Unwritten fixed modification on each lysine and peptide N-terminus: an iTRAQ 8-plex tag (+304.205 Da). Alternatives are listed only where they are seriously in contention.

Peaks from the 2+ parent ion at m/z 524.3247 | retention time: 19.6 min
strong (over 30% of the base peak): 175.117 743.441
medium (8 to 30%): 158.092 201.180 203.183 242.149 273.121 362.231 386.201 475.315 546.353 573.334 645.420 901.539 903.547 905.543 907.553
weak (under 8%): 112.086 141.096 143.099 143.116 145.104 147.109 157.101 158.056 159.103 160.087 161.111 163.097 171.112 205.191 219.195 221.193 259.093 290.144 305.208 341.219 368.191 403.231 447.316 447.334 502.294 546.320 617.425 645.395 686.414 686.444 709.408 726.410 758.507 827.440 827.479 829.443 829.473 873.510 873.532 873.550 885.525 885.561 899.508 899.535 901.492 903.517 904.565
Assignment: GIAVLDR
Estimated confidence: 99%
Modifications: only the fixed ones
Monoisotopic mass: 1046.6391 Da
Backbone bonds with an ion: 6 of 6
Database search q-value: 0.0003
Protein match: Pyruvate ferredoxin oxidoreductase (porA, A0A097QRP6)
Species: Thermococcus eurythermalis
Ion assignments: 112.086 is imm R-NH3 | 158.092 is y1-NH3 | 175.117 is y1 | 273.121 is y2-NH3 | 290.144 is y2 | 362.231 is b1 | 386.201 is y3-NH3 | 403.231 is y3 | 447.316 is a2 | 475.315 is b2 | 502.294 is y4 | 546.353 is b3 | 573.334 is y5 | 617.425 is a4 | 645.420 is b4 | 686.414 is y6 | 758.507 is b5 | 873.532 is b6

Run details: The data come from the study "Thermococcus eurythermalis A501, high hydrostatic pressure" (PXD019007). The sample under study is from Thermococcus eurythermalis. Recorded for this sample: strain: A501; material: cells; medium: Thermococcales rich medium; genome: CP008887-CP008888. The protease here was trypsin. The peptides were measured on TripleTOF 5600.